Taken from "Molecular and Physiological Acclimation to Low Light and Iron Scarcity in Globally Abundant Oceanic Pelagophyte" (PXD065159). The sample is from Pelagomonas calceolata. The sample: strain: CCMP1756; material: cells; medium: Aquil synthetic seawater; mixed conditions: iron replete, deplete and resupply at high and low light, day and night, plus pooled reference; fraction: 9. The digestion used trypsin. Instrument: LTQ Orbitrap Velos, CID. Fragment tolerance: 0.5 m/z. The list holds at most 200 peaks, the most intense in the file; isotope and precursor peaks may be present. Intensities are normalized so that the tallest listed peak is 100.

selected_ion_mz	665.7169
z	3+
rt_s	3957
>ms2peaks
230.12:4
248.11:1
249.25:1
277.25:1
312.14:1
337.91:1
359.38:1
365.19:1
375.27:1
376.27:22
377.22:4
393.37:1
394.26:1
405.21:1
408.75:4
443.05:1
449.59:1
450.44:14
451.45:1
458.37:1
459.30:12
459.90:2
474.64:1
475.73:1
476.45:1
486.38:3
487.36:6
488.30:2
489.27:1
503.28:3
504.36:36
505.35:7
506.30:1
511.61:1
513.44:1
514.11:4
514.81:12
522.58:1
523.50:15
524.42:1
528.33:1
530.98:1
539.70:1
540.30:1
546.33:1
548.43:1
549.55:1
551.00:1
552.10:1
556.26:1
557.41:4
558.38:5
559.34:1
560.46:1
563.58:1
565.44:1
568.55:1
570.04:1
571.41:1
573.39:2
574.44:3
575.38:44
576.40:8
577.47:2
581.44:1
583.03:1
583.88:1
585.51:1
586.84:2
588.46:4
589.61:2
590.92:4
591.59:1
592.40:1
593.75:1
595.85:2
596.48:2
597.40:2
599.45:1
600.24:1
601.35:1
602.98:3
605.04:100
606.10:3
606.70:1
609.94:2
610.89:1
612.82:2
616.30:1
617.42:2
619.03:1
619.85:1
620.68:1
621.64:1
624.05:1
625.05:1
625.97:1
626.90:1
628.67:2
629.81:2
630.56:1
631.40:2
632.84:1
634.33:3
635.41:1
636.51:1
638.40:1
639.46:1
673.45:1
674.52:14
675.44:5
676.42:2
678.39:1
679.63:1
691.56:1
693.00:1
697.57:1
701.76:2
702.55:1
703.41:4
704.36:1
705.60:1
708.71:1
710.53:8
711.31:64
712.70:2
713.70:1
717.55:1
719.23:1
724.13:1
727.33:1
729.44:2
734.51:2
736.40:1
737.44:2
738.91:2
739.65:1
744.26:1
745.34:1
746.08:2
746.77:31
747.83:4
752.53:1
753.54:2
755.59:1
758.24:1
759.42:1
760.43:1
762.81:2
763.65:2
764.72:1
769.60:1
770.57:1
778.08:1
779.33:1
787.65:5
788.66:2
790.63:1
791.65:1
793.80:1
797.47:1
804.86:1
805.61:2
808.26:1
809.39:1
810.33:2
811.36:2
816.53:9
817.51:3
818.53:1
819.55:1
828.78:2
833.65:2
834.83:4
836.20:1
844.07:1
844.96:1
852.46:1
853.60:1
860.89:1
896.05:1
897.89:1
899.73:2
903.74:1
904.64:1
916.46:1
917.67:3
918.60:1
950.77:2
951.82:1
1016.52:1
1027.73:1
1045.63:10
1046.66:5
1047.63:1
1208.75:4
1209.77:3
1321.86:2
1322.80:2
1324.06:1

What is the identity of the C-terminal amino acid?
Lysine, i.e. K.

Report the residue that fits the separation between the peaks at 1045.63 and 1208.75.
With a residue mass of 163.06, tyrosine (Y) matches the gap of 163.12.

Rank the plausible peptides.
* (tmt)-AMGVDLTQYLVAQK(tmt) (99%)

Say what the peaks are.
376.27 [y1]; 504.36 [y2]; 575.38 [y3]; 674.52 [y4]; 787.65 [y5]; 588.46 [b4]; 703.41 [b5]; 816.53 [b6]; 917.67 [b7]; 459.30 [b7^2]; 1045.63 [b8]; 523.50 [b8^2]; 1208.75 [b9]; 605.04 [b9^2]; 711.31 [b11^2]; 746.77 [b12^2]; 486.38 [y2-H2O]; 487.36 [y2-NH3]; 557.41 [y3-H2O]; 558.38 [y3-NH3]; 450.44 [b7-H2O^2]; 595.85 [b9-H2O^2]; 737.44 [b12-H2O^2]; 377.22 [y1 isotope]; 488.30 [y2-NH3 isotope]; 505.35 [y2 isotope]; 559.34 [y3-NH3 isotope]; 576.40 [y3 isotope]; 589.61 [b4 isotope]; 704.36 [b5 isotope]; 788.66 [y5 isotope]; 817.51 [b6 isotope]; 918.60 [b7 isotope]; 1046.66 [b8 isotope]; 1209.77 [b9 isotope]

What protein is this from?
Lipoyl-binding domain-containing protein (PECAL_1P10870, A0A8J2SBT2), residues 477 to 490.

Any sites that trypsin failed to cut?
No.